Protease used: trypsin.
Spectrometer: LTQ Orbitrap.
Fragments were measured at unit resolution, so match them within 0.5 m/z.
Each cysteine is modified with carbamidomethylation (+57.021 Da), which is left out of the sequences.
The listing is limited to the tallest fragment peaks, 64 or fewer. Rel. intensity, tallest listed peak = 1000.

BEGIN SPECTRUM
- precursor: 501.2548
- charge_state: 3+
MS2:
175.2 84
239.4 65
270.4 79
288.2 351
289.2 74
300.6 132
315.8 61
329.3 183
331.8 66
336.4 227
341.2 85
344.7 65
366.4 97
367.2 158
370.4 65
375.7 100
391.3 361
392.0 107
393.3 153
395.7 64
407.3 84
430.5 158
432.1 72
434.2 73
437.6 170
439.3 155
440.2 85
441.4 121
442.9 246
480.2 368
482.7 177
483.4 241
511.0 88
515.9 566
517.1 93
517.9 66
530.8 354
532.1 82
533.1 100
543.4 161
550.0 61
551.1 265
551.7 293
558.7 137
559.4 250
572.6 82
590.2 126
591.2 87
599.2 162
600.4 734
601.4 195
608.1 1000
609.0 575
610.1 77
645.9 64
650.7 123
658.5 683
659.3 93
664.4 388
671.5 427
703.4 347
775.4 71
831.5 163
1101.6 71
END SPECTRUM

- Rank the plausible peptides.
  HS[Phospho]LDGIQAGAALLR
Estimated confidence: 99%

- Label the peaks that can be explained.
  175.2,y1
288.2,y2
336.4,y7²⁺
367.2,b7-H3PO4²⁺
407.3,b7-H2O²⁺
442.9,b8-H2O²⁺
480.2,b9²⁺
515.9,b10²⁺
533.1,b4
543.4,y5
551.7,b11²⁺
590.2,b5
600.4,y6
601.4,y6 iso1
608.1,b12²⁺
664.4,b13²⁺
671.5,y7
703.4,b6
831.5,b7
1101.6,b11

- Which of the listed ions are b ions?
  b4, b5, b6, b7, b9, b10, b11, b12 and b13.